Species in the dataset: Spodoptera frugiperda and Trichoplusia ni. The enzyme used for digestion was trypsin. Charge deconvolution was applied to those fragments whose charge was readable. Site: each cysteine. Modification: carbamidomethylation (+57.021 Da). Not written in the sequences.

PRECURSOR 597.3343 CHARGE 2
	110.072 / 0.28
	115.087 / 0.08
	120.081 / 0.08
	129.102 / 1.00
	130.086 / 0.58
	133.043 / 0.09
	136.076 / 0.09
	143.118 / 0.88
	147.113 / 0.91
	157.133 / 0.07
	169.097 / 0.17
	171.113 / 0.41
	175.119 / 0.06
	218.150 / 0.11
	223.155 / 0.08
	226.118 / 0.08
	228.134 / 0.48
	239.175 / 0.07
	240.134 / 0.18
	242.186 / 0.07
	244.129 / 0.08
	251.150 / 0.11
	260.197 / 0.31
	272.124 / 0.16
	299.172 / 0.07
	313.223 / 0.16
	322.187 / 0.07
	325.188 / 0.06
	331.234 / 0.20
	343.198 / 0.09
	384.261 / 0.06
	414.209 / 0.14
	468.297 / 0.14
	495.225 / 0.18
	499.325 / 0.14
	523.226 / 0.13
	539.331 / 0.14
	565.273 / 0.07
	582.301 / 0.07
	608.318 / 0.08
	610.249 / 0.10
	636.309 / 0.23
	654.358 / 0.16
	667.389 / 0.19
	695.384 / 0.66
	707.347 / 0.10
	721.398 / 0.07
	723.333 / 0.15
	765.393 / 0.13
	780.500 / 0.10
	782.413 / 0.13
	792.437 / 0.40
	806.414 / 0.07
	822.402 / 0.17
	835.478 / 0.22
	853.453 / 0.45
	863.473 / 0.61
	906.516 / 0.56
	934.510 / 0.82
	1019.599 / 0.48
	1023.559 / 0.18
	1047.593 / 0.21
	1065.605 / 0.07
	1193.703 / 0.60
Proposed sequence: GLGLAQDAHLAK
Estimated confidence: 99%
Calculated monoisotopic mass: 1192.6564 Da
Error: -2.0 ppm
Intensity explained: 42%
Backbone bonds with an ion: 10 of 11
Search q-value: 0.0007
Precursor neutral mass: 1192.654 Da
Explained peaks: 110.072 (imm. H), 129.102 (y1-H2O), 130.086 (y1-NH3), 143.118 (a2), 147.113 (y1), 171.113 (b2), 218.150 (y2), 228.134 (b3), 313.223 (y3-H2O), 322.187 (internal AHL), 331.234 (y3), 468.297 (y4), 539.331 (y5), 654.358 (y6), 765.393 (y7-NH3), 782.413 (y7), 853.453 (y8), 1023.559 (y10)